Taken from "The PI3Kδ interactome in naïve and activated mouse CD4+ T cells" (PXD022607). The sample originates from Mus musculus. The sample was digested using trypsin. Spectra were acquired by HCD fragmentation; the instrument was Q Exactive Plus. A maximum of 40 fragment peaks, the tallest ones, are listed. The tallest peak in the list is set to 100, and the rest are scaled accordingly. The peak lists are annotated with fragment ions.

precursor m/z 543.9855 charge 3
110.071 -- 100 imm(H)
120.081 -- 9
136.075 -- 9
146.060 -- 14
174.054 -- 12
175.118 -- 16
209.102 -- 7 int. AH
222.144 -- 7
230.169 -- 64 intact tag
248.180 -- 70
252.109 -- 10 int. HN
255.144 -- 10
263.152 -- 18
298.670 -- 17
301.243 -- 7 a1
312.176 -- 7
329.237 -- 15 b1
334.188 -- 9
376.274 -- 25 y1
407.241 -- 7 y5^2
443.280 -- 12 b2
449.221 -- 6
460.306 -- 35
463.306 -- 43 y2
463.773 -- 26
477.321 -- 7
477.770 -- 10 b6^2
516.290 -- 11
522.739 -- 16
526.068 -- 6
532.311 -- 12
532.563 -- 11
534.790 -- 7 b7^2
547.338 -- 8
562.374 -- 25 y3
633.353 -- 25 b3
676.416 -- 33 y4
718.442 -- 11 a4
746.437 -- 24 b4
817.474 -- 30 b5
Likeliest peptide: [TMT6plex]-VNW[Trp->Kynurenin]LAHNVSK[TMT6plex], fairly high, 90%
Modifications: a TMT 6/10/11-plex tag on the N-terminus, oxidation to kynurenine on W3 and a TMT 6/10/11-plex tag on K10
Monoisotopic mass: 1628.9404 Da
Precursor mass error: -3.5 ppm
Share of listed intensity explained: 57%
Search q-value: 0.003
Observed mass: 1628.935 Da